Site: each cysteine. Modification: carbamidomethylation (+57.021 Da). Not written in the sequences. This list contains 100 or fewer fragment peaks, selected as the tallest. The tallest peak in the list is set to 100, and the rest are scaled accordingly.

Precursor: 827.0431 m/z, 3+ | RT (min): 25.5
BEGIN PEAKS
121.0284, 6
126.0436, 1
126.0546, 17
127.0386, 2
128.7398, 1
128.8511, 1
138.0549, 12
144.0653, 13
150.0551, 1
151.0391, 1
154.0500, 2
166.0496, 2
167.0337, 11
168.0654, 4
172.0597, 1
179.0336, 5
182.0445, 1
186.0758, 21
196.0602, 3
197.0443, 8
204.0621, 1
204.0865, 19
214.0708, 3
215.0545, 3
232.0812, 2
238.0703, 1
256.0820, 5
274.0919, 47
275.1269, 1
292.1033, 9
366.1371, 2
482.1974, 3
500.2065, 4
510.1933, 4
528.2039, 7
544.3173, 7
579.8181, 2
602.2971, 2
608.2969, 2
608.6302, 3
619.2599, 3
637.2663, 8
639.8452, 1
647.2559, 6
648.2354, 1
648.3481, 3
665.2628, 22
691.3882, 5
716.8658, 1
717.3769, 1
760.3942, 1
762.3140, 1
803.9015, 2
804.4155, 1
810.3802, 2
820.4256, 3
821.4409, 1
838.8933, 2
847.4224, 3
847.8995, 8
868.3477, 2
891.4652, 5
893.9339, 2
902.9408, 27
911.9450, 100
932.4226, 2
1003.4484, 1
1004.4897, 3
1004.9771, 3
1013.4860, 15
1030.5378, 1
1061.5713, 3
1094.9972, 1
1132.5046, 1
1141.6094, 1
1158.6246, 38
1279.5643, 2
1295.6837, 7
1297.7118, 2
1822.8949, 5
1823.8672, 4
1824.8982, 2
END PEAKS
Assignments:
- y5, 544.3173
- y6 +F, 691.3882
- y7 +E, 820.4256
- y8 +A, 891.4652
- y10 +GI, 1061.5713
- y11 +P, 1158.6246
- y11^2+, 579.8181
- y12 +H, 1295.6837
- y12^2+, 648.3481
- y13^2+ +H, 716.8658
- y14^2+ +S, 760.3942
- y15^2+ +S, 803.9015
- y16^2+ +S, 847.4224
- b5, 528.2039
- b6 +H, 665.2628
- b7 +P, 762.3140
- b9 +GI, 932.4226
- b10 +A, 1003.4484
- b11 +E, 1132.5046
- b12 +F, 1279.5643
- b15^2+ +PSR, 810.3802
- b16^2+ +G, 838.8933
- y11-NH3, 1141.6094
- b5-H2O, 510.1933
- b6-H2O, 647.2559
- a5, 500.2065
- a6, 637.2663
- oxonium HexNAc fragment, 138.0549
- oxonium HexNAc fragment, 144.0653
- oxonium HexNAc-2H2O, 168.0654
- oxonium HexNAc-H2O, 186.0758
- oxonium HexNAc, 204.0865
- oxonium NeuAc-H2O, 274.0919
- oxonium NeuAc, 292.1033
- oxonium HexHexNAc, 366.1371
- Y0^3+, 608.2969
- Y0^2+, 911.9450
- Y1^2+, 1013.4860
- Y0, 1822.8949
- internal-HH, 275.1269
- Y0^3+ isotope, 608.6302
Top candidate: ESSSHHPGIAEFPSRGK with O-linked sugar of composition HexNAc1Hex1NeuAc1 (+656.228 Da) (unlocalised) (confidence 90%)

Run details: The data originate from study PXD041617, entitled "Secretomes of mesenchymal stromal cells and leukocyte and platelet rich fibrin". Species: Homo sapiens. Sample conditions: material: L-PRF conditioned medium; extract: conditioned medium, 3 kDa ultrafiltration. For digestion, trypsin was used. Instrument = LTQ Orbitrap Elite; fragmentation = HCD.